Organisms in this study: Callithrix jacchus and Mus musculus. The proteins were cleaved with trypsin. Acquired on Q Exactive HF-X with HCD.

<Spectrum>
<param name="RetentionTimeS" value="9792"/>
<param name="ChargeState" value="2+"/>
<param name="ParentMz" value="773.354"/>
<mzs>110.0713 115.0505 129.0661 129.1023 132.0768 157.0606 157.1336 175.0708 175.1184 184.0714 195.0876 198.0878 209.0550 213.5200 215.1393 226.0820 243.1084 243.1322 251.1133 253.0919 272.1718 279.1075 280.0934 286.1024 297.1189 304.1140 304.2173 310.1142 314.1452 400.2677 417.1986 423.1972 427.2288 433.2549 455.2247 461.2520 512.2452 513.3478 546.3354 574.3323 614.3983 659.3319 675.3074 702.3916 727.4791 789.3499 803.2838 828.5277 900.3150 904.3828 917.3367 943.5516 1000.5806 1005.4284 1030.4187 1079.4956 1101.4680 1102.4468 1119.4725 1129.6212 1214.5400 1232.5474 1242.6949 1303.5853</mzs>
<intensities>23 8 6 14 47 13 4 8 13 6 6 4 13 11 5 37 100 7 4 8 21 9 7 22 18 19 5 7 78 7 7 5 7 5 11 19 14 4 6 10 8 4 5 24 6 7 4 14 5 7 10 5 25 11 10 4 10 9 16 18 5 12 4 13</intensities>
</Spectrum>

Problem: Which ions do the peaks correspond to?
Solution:
110.0713,imm(H)
195.0876,internal-GH
226.0820,b2-NH3+
243.1084,b2+
253.0919,internal-HD
297.1189,b3-NH3+
310.1142,internal-GHD
314.1452,b3+
423.1972,internal-GHDL
427.2288,b4+
455.2247,y4+
512.2452,y5+
675.3074,y6+
789.3499,y7+
904.3828,y8+
1005.4284,y9+
1101.4680,y10-H2O+
1102.4468,y10-NH3+
1119.4725,y10+
1214.5400,y11-H2O+
1232.5474,y11+
1303.5853,y12+

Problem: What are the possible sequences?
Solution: NQALNTDNYGHDLA (99%)

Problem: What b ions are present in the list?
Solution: b2, b3 and b4.

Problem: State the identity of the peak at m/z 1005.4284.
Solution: m/z: 1005.4284 | Ion: y9+ | Description: the last 9 residues (TDNYGHDLA), charge 1+